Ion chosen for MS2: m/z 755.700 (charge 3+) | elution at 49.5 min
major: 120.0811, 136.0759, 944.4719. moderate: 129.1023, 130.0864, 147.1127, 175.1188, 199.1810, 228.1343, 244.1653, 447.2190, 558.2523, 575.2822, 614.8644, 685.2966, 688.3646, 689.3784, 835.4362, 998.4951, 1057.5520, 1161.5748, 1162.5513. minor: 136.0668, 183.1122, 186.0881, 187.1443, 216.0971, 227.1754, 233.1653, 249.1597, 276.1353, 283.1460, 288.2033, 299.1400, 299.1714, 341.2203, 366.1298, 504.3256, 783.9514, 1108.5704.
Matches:
1. LNLQQSGSFQ(deam)YYFLQGNEK (45%)
2. LNLQQ(deam)SGSFQYYFLQGNEK (20%)
3. LNLQ(deam)QSGSFQYYFLQGNEK (20%)
4. LNLQQSGSFQYYFLQGNEK via the M+1 peak (10%)
Measured neutral mass: 2264.078 Da
Explained peaks (top candidate):
Imm-F	120.0811
y1-H2O	129.1023
y1-NH3	130.0864
Imm-Y	136.0759
y1	147.1127
internal QG	186.0881
internal QS	216.0971
b2	228.1343
internal LQG	299.1714
b3	341.2203
y4	447.2190
y5-NH3	558.2523
y5	575.2822
y6	688.3646
y7	835.4362
y8	998.4951
y9	1161.5748

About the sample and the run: The specimen is from Homo sapiens. For digestion, trypsin was used. The technique used to fragment the peptides was HCD.